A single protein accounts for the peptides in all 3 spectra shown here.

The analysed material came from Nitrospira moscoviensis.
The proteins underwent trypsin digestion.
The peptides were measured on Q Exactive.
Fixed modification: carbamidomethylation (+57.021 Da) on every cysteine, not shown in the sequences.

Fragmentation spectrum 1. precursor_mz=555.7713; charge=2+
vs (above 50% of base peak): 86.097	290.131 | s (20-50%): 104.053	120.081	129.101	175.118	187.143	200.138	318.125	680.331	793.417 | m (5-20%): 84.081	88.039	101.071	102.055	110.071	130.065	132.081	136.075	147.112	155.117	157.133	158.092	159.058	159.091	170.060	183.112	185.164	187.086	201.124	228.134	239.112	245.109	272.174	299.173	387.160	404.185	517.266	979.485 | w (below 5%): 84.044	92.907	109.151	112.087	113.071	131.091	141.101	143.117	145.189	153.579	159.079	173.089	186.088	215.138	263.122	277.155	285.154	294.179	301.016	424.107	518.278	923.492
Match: MWIYLNDR, very strong
Annotation:
- imm(L/I), 86.097
- imm(D), 88.039
- imm(M), 104.053
- imm(R-NH3), 112.087
- imm(Y), 136.075
- y1-NH3, 158.092
- imm(W), 159.091
- y1, 175.118
- internal-LN-CO, 200.138
- internal-LN, 228.134
- a2, 290.131
- b2, 318.125
- y3-NH3, 387.160
- y3, 404.185
- y4, 517.266
- y5, 680.331
- y6, 793.417
- y7, 979.485

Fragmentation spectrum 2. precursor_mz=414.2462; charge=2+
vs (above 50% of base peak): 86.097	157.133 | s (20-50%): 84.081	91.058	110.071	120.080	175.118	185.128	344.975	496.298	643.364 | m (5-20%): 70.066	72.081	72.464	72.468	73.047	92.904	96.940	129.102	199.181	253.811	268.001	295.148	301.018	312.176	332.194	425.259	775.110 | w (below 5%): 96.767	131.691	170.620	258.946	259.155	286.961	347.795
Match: ALFALHR, very strong
Annotation:
- imm(L/I), 86.097
- imm(H), 110.071
- imm(F), 120.080
- a2, 157.133
- y1, 175.118
- b2, 185.128
- y2-NH3, 295.148
- y2, 312.176
- b3, 332.194
- y3, 425.259
- y4, 496.298
- y5, 643.364

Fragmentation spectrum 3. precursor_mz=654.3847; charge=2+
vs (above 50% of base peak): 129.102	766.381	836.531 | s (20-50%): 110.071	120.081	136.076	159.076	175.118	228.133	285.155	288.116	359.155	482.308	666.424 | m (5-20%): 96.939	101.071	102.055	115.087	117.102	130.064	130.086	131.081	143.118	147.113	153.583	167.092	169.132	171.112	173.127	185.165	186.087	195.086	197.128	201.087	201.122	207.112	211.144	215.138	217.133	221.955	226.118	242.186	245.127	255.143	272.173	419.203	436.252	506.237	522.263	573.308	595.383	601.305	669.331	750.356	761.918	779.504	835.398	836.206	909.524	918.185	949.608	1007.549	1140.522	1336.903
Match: SAEAIGLAIPIPR, very strong
Annotation:
- imm(E), 102.055
- a2, 131.081
- b2, 159.076
- y1, 175.118
- y2-NH3, 255.143
- y2, 272.173
- b3, 288.116
- b4, 359.155
- y4, 482.308
- y5, 595.383
- y6, 666.424
- y7, 779.504
- y8, 836.531
- y9, 949.608

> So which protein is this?
branched-chain-amino-acid transaminase (ilvE, A0A0K2GI80).

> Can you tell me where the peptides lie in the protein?
MWIYLNDR (1-8), SAEAIGLAIPIPR (54-66), ALFALHR (279-285).

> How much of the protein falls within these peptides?
The peptides include 28 of the 290 residues of the protein (10%).